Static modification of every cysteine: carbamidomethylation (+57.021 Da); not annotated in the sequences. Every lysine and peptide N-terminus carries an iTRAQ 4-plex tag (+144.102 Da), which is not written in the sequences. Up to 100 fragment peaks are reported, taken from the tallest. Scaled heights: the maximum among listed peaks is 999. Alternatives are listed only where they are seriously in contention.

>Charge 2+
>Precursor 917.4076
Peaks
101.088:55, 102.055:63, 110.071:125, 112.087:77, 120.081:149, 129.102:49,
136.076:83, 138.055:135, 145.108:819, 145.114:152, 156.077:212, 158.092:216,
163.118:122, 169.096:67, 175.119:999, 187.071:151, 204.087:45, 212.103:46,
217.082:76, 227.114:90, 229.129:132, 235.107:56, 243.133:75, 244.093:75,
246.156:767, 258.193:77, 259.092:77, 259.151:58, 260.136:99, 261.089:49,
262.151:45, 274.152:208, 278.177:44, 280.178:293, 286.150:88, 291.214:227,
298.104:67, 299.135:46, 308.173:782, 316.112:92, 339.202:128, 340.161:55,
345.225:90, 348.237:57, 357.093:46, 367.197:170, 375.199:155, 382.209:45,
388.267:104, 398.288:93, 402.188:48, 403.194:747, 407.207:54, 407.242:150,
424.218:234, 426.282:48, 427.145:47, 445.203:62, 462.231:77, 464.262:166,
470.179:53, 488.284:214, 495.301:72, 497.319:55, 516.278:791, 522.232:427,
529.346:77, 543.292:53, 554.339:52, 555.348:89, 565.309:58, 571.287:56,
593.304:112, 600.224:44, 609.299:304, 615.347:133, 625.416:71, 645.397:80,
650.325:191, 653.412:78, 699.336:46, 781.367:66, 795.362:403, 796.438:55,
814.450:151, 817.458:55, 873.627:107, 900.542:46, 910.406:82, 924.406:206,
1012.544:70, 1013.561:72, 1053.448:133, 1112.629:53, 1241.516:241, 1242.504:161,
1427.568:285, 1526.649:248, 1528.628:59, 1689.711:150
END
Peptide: YVGEGMEEGEFSEAR
Confidence: 99%
Modified residues: only the fixed ones | Peptide ends: one end was not made by the enzyme
Fragment ions:
102.055 → imm. E
112.087 → imm. R-NH3
120.081 → imm. F
136.076 → imm. Y
145.108 → whole tag
158.092 → y1-NH3
175.119 → y1
187.071 → int. GE
217.082 → int. SE
229.129 → y2-NH3
235.107 → int. FS
244.093 → int. GEG
246.156 → y2
259.092 → int. EE
261.089 → int. ME
280.178 → a1
298.104 → int. EEG-H2O
308.173 → b1
316.112 → int. EEG
375.199 → y3
407.242 → b2
445.203 → y4-NH3
462.231 → y4
464.262 → b3
565.309 → a4
593.304 → b4
609.299 → y5
650.325 → b5
781.367 → b6
795.362 → y7
910.406 → b7
924.406 → y8
1053.448 → y9
1241.516 → y11
1427.568 → y13
1526.649 → y14

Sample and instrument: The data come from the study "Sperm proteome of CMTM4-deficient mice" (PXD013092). Origin (species): Mus musculus. Sample details: material: sperm; itraq mix: Cmtm4 knockout and wild type. Proteins were subjected to digestion with trypsin. Data acquired on Q Exactive.